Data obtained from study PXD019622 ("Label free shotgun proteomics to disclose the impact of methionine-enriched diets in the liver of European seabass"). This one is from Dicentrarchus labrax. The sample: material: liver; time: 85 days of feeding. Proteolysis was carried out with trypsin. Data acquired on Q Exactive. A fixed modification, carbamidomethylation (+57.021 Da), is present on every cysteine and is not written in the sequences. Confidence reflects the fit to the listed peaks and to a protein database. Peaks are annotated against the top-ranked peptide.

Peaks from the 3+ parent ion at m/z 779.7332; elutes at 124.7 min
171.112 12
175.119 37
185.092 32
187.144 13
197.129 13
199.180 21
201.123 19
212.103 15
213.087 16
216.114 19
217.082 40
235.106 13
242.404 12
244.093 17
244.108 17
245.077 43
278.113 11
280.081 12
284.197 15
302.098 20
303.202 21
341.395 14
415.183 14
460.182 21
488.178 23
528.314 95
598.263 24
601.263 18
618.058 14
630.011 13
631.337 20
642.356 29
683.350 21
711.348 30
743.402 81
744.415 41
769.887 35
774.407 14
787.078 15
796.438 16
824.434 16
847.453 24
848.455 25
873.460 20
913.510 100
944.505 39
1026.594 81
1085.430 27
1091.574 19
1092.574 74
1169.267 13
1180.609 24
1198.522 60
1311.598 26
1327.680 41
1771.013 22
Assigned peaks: y3 at 303.202, y5 at 528.314, y6 at 642.356, y7 at 743.402, y9 at 913.510, y10 at 1026.594, b2 at 245.077, b3 at 302.098, b4 at 488.178, b5 at 601.263, b9 at 1085.430, b10 at 1198.522, b11 at 1311.598, a2 at 217.082, a4 at 460.182, internal LG at 171.112, internal NP at 212.103, internal GW-28 at 216.114, internal GW at 244.108, internal ILG at 284.197
Potential peptides:
#1 DEGWLAEHM[Oxidation]LILGITNPQGVK (99%)
PTMs: oxidation on M9
Elemental formula: C104H165N27O32S
Error: -2.4 ppm
From protein: phosphoenolpyruvate carboxykinase (GTP) (pck2, A0A8C4DW15)
Measured neutral mass: 2336.178 Da
Residues the ladder does not order: D1-E2, A6-M9, G13-I14, P17-Q18, G19-K21